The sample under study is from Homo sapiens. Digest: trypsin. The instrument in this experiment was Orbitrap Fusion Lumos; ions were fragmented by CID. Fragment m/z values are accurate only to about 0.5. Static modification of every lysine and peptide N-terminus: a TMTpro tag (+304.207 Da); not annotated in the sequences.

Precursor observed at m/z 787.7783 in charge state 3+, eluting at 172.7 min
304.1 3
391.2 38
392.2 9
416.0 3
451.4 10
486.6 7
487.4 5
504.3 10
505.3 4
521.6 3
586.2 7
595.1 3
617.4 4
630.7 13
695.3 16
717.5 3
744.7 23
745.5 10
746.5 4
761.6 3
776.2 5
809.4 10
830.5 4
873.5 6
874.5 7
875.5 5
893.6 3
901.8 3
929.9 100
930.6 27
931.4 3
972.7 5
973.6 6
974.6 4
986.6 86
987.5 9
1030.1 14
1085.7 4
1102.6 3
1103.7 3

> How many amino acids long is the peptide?
It contains 19 residues.

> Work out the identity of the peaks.
304.1 (y_2); 391.2 (y_3); 504.3 (y_4); 617.4 (y_5); 745.5 (y_6); 874.5 (y_7); 973.6 (y_8); 1102.6 (y_9); 717.5 (b_4); 830.5 (b_5); 451.4 (b_6++); 972.7 (b_7); 595.1 (b_9++); 630.7 (b_10++); 744.7 (b_12++); 809.4 (b_13++); 929.9 (b_15++); 1030.1 (b_17++); 695.3 (b_11++ or y_12++); 392.2 (y_3 iso1); 505.3 (y_4 iso1); 746.5 (y_6 iso1); 875.5 (y_7 iso1); 974.6 (y_8 iso1)

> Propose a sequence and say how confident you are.
IVSLLAASEAEVEQLLSER (high, 99%)

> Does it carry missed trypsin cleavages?
No missed cleavages.

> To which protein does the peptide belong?
Legumain (LGMN, Q99538), residues 352 to 370.